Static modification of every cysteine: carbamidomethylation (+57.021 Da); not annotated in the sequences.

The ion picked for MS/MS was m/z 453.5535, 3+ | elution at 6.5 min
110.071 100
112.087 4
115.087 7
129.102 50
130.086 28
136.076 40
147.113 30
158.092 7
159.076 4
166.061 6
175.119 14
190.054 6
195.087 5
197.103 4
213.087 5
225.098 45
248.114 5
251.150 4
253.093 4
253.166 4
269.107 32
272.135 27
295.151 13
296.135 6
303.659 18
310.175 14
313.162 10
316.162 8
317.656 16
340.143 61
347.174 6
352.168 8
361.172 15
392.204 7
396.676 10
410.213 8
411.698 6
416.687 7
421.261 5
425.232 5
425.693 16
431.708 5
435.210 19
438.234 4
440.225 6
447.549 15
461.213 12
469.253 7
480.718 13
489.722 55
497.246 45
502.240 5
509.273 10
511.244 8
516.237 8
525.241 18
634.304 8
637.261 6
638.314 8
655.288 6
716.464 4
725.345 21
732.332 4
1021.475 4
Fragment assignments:
y1 147.113
y2 310.175
y4 438.234
y5 509.273
y6 638.314
y7 725.345
y8^2 431.708
b2 272.135
b4 440.225
b5 497.246
b6 634.304
b6^2 317.656
b7^2 361.172
b8^2 425.693
b9^2 461.213
b10^2 489.722
b11^2 525.241
y1-18 129.102
y1-17 130.086
b8-18^2 416.687
b10-18^2 480.718
b11-18^2 516.237
a5 469.253
prec-18^3 447.549
internal-GH 195.087
internal-HS-28 197.103
internal-DP 213.087
internal-HS 225.098
imm(H) 110.071
imm(R-17) 112.087
imm(Y) 136.076
Rank 1: RDPAGHSQ[+0.9840]AGAYK (99%)
Modified residues: deamidation on Q8; Theoretical neutral mass: 1357.6375 Da; Precursor error: +0.9 ppm

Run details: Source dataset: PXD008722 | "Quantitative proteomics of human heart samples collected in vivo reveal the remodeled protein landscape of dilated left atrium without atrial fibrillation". Sample organism: Homo sapiens. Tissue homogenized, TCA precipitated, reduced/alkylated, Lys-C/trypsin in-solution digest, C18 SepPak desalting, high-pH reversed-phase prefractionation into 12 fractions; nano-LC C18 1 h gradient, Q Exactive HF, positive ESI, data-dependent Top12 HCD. The sample: material: right atrium biopsy; clinical group: mitral valve regurgitation; fraction: 10. Protease: trypsin. Fragmentation | HCD.